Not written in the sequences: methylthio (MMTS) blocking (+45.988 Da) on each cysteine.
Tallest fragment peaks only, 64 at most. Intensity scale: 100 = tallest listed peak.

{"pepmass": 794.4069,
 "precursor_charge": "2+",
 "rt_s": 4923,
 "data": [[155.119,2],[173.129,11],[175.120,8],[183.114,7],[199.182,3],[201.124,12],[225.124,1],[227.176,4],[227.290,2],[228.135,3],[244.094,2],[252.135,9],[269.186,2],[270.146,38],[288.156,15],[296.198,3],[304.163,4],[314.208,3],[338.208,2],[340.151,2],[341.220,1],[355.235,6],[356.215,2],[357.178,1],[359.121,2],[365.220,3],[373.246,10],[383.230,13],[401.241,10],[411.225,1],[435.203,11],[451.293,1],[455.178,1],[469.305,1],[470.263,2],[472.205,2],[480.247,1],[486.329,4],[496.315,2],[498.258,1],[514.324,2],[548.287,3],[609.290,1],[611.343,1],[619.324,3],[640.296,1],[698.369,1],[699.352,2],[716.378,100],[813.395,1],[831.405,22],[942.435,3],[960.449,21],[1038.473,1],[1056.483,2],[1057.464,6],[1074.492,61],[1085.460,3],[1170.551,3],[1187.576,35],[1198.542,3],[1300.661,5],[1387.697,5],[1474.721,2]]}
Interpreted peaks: 175.120 y1+, 304.163 y2+, 435.203 y3+, 548.287 y4+, 619.324 y5+, 716.378 y6+, 831.405 y7+, 960.449 y8+, 1074.492 y9+, 1187.576 y10+, 1300.661 y11+, 1387.697 y12+, 1474.721 y13+, 201.124 b2+, 288.156 b3+, 401.241 b4+, 514.324 b5+, 698.369 y6-H2O+, 699.352 y6-NH3+, 813.395 y7-H2O+, 942.435 y8-H2O+, 1056.483 y9-H2O+, 1057.464 y9-NH3+, 1170.551 y10-NH3+, 183.114 b2-H2O+, 270.146 b3-H2O+, 383.230 b4-H2O+, 496.315 b5-H2O+, 611.343 b6-NH3+, 173.129 a2+, 373.246 a4+, 486.329 a5+, 199.182 internal LL-CO, 227.176 internal LL, 228.135 internal LN, 244.094 internal NE, 296.198 internal SLL-H2O, 314.208 internal SLL, 341.220 internal LLN, 357.178 internal LNE, 359.121 internal NED, 470.263 internal LLNE, 472.205 internal LNED
Possible identities:
* LSSLLNEDPAIMER (prob. 99%)
Precursor mass error: +1.2 ppm
Intensity explained: 90%
Backbone bonds with an ion: 13 of 13
Precursor neutral mass: 1586.799 Da
Order not shown by the fragments: none

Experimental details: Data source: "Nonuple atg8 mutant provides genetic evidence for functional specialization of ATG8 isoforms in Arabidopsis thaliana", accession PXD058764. The sample was prepared from Arabidopsis thaliana. Recorded for this sample: strain: Col-0; material: seedlings, 7-day-old; extract: streptavidin pull-down of biotinylated proteins, on-bead trypsin digest. Digested with trypsin. Instrument and fragmentation method: Orbitrap Exploris 480, HCD.